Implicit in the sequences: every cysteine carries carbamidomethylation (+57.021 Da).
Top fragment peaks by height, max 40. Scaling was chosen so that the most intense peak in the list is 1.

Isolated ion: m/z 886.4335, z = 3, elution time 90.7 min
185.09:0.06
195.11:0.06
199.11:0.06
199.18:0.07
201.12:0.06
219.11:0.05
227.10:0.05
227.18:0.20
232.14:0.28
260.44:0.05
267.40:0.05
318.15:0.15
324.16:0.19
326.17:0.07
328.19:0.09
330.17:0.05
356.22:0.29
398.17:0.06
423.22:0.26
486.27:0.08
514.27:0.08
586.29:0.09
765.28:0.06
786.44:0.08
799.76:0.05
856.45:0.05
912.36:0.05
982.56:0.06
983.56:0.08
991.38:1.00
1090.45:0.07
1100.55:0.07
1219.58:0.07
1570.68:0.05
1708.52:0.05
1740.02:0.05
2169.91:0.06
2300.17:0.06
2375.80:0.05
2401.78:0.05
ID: ILELPGYPVPPEVYVPECEEDGR [0.90]
Modifications: only the fixed ones
Theoretical neutral mass: 2656.2731 Da
Error: +2.1 ppm
Matched intensity: 71%
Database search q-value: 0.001
Stretches of unproven order: L4-Y7, P8-V9, P10-Y14, P16-E17, C18-D21, G22-R23
Fragment matches: y2 232.14, y6 765.28, y8 991.38, y9 1090.45, b2 227.18, b3 356.22, b7 786.44, b9 982.56, a2 199.18, PP internal 195.11, PE-CO internal 199.11, PE internal 227.10, PGY internal 318.15, PPE internal 324.16, PEV internal 326.17, VPPE internal 423.22, PGYPV internal 514.27, PPEVY internal 586.29

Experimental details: The sample was digested using trypsin. Instrument | Q Exactive.